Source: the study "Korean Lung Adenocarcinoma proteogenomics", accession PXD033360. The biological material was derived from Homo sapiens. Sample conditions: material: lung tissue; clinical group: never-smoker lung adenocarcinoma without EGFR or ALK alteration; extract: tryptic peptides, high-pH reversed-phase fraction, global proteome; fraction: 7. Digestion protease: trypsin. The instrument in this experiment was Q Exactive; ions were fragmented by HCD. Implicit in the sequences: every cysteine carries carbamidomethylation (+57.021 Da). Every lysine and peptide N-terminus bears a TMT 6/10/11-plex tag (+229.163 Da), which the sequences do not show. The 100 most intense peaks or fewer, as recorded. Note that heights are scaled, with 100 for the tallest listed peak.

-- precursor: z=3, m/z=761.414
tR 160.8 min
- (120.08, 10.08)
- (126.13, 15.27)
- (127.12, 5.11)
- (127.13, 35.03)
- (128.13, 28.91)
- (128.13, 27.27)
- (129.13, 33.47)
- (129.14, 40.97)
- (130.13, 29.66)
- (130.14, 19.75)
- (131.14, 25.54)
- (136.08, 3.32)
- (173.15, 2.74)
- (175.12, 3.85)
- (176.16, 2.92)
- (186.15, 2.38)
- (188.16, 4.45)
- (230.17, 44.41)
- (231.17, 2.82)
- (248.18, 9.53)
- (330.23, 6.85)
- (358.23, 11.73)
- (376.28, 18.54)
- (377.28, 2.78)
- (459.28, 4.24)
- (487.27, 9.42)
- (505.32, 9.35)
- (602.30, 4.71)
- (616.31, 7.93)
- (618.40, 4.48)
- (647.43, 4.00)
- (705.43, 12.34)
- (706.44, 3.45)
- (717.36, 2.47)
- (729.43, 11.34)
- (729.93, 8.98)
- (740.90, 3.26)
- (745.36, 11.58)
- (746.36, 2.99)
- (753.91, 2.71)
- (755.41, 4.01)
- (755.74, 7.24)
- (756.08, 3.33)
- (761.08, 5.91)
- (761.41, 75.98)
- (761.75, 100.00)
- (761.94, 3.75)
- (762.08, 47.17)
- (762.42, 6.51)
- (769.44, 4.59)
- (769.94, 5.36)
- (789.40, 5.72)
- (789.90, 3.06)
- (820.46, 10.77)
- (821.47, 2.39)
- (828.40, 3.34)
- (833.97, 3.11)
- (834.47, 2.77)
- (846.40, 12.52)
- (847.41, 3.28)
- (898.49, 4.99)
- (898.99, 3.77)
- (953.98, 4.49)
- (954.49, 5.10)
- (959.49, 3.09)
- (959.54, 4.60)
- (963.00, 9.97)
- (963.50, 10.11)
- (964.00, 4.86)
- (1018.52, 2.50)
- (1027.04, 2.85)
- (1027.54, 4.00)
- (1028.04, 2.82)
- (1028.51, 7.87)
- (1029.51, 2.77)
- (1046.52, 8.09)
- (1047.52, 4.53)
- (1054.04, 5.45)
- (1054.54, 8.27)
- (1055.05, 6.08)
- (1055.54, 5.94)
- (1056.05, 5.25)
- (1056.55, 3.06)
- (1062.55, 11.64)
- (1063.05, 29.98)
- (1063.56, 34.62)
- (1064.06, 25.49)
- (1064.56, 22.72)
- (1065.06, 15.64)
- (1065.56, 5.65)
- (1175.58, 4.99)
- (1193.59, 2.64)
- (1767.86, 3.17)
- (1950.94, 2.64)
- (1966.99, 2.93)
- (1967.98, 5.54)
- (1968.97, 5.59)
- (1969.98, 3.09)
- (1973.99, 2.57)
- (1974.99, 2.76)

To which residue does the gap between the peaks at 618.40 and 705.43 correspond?
Observed difference: 87.03. Matching residue: serine (S). Residue mass: 87.03.

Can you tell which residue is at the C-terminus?
Lysine [K].

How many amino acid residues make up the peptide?
It contains 15 residues.

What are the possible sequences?
QEEETLSFIRDSLEK
Est. probability: 99%

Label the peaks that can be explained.
imm(F) = 120.08; reporter ion = 126.13; reporter ion = 127.12; reporter ion = 127.13; reporter ion = 128.13; reporter ion = 128.13; reporter ion = 129.13; reporter ion = 129.14; reporter ion = 130.13; reporter ion = 130.14; reporter ion = 131.14; whole tag = 230.17; whole tag+i = 231.17; a_1 = 330.23; b_1 = 358.23; y_1 = 376.28; y_1+i = 377.28; a_2 = 459.28; b_2 = 487.27; y_2 = 505.32; b_3 = 616.31; y_3 = 618.40; y_4 = 705.43; y_4+i = 706.44; a_4 = 717.36; b_4 = 745.36; b_4+i = 746.36; precursor-H2O³⁺ = 755.41; precursor-NH3³⁺ = 755.74; precursor-NH3³⁺+i = 756.08; precursor³⁺ = 761.41; precursor³⁺+i = 761.75; precursor³⁺+2i = 762.08; precursor³⁺+3i = 762.42; y_11²⁺ = 769.44; y_11²⁺+i = 769.94; b_11²⁺ = 789.40; b_11²⁺+i = 789.90; y_5 = 820.46; y_5+i = 821.47; b_5-H2O = 828.40; y_12²⁺ = 833.97; y_12²⁺+i = 834.47; b_5 = 846.40; b_5+i = 847.41; y_13²⁺ = 898.49; y_13²⁺+i = 898.99; b_14²⁺ = 953.98; b_14²⁺+i = 954.49; b_6 = 959.49; y_6-NH3 = 959.54; a_7 = 1018.52; b_7-H2O = 1028.51; b_7-H2O+i = 1029.51; b_7 = 1046.52; b_7+i = 1047.52; b_8-H2O = 1175.58; b_8 = 1193.59

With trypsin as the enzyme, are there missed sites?
Missed sites: 1, after R10.

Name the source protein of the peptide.
Exocyst complex component 7 (EXOC7, Q9UPT5), residues 20 to 34.

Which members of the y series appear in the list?
y1, y2, y3, y4, y5, y11, y12 and y13.